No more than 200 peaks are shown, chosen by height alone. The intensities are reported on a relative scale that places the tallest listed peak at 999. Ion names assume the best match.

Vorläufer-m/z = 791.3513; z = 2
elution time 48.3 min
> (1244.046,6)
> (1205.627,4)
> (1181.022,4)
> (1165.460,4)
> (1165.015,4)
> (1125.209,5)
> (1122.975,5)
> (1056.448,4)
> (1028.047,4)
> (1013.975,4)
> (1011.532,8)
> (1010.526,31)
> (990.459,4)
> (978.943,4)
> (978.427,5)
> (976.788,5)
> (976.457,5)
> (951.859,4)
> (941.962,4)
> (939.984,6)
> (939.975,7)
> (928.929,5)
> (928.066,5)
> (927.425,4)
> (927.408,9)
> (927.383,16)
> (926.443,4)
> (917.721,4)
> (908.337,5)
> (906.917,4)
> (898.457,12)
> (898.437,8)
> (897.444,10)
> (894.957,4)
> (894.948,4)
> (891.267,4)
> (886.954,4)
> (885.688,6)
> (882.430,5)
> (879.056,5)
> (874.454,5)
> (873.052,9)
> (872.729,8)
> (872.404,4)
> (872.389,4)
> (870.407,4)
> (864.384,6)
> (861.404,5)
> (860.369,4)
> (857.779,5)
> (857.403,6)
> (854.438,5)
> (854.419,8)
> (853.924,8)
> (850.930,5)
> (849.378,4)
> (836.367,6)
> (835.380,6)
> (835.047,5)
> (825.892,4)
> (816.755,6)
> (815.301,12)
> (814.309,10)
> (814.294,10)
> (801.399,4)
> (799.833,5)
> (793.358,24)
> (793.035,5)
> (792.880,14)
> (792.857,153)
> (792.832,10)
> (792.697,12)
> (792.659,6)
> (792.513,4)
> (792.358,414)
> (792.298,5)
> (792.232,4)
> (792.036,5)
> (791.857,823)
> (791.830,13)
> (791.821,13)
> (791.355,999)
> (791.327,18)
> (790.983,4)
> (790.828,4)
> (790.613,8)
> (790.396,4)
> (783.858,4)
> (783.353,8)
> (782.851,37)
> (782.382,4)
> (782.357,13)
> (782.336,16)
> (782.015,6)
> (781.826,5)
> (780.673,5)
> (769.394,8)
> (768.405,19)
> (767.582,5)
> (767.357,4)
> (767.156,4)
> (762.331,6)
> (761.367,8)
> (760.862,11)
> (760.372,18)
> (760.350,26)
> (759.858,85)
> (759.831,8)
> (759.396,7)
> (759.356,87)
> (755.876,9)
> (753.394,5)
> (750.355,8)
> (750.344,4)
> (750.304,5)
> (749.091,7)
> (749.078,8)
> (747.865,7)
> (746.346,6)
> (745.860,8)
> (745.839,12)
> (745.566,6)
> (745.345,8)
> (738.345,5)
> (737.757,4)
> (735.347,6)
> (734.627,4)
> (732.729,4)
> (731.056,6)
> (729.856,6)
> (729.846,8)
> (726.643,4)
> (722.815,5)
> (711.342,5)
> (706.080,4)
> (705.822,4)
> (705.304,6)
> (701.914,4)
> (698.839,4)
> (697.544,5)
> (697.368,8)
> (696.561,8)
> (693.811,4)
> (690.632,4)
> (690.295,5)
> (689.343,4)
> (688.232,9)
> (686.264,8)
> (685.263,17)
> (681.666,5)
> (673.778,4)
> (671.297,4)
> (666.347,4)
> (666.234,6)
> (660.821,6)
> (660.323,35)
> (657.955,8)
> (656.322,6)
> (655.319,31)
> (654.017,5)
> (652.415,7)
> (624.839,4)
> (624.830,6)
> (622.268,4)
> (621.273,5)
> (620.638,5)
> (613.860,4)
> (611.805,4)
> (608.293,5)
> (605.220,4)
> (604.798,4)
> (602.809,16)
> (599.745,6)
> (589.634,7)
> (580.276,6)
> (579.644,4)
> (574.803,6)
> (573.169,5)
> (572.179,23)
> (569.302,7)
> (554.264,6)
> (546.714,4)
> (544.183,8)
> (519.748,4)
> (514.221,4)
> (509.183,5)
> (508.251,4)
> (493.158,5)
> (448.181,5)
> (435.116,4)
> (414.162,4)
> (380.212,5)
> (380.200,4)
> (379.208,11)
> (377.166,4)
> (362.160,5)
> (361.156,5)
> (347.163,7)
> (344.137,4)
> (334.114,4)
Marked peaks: 791.36 [parent^2]; 791.86 [parent^2+i]; 759.36 [parent-CH4SO^2]; 759.86 [parent-CH4SO^2+i]; 782.85 [parent-NH3^2]; 660.32 [y(11)^2]; 655.32 [y(5)]; 1010.53 [y(8)]; 572.18 [b(5)]; 768.41 [y(6)]; 685.26 [b(6)]; 602.81 [y(10)^2]; 927.38 [b(8)]; 782.36 [parent-H2O^2]; 379.21 [y(3)]; 897.44 [y(7)]; 814.31 [b(7)]; 544.18 [a(5)]; 686.26 [b(6)+i]; 1011.53 [y(8)+i]; 783.35 [parent-NH3^2+i]; 660.82 [y(11)^2+i]; 656.32 [y(5)+i]; 380.21 [y(3)+i]; 750.30 [b(7)-CH4SO]; 783.86 [parent-NH3^2+2i]; 508.25 [y(4)]; 1056.45 [b(9)-H2O]; 435.12 [b(4)]
Proposed sequence: M(ox)DDGHLEIFEGFR
Confidence: 99%
Molecular formula: C69H100N18O23S
Error: -3.1 ppm
Share of listed intensity explained: 59%
Bonds covered: 9 of 12
From protein: Glutamate dehydrogenase (NEF87_004432, A0ABY6HZ48)
Measured neutral mass: 1580.688 Da
Residues whose order the peaks leave open: M1-D2, G11-R13

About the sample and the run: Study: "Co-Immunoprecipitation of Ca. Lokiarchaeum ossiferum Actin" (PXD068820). Sample species: Candidatus Lokiarchaeum ossiferum. Conditions of this sample: material: formaldehyde-crosslinked cell lysate; treatment: IgG beads (control); extract: immunoprecipitation, on-bead digest. The proteins underwent trypsin digestion. Acquisition was done on timsTOF HT.